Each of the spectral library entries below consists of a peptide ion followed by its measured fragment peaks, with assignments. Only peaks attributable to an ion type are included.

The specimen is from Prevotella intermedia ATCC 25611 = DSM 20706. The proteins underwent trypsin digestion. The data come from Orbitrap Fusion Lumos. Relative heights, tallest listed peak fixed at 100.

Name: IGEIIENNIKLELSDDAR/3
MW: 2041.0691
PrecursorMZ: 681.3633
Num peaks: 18
171.113 35 b2
175.119 47 y1
246.156 54 y2
272.160 12 a3
300.155 53 b3
361.184 13 y3
563.243 14 y5
676.326 23 y6
694.364 17 y12^2
758.883 20 y13^2
775.432 100 b14-NH3^2
805.372 32 y7
815.426 49 y14^2
871.966 17 y15^2
872.464 29 y15^2+i
918.454 49 y8
965.000 25 y17^2
1046.547 50 y9
Match confidence: firm, 99%

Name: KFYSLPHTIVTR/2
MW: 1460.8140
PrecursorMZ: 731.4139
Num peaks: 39
101.107 4 a1
110.071 4 immonium H
120.080 5 immonium F
136.075 7 immonium Y
175.118 9 y1
235.119 3 int(PH)
258.159 3 b2-H2O
259.144 3 b2-NH3
276.169 6 b2
283.143 3 int(FY-CO)
311.139 2 int(FY)
375.235 4 y3
380.160 3 int(FYS-H2O)
398.170 4 int(FYS)
411.240 3 a3
412.242 9 y7^2
421.224 4 b3-H2O
439.234 5 b3
488.321 3 y4
508.256 3 b4-H2O
526.263 3 b4
589.367 7 y5
593.833 3 b10^2
594.333 4 b10^2+i
611.355 8 a5
621.339 6 b5-H2O
639.350 11 b5
667.369 4 y11^2
722.406 5 p-H2O^2
726.425 6 y6
805.469 4 y7-H2O
823.478 100 y7
873.459 2 b7
936.561 13 y8
1005.588 2 y9-H2O
1023.593 29 y9
1168.646 3 b10-H2O
1186.656 28 b10
1333.724 16 y11
Match confidence: firm, 99%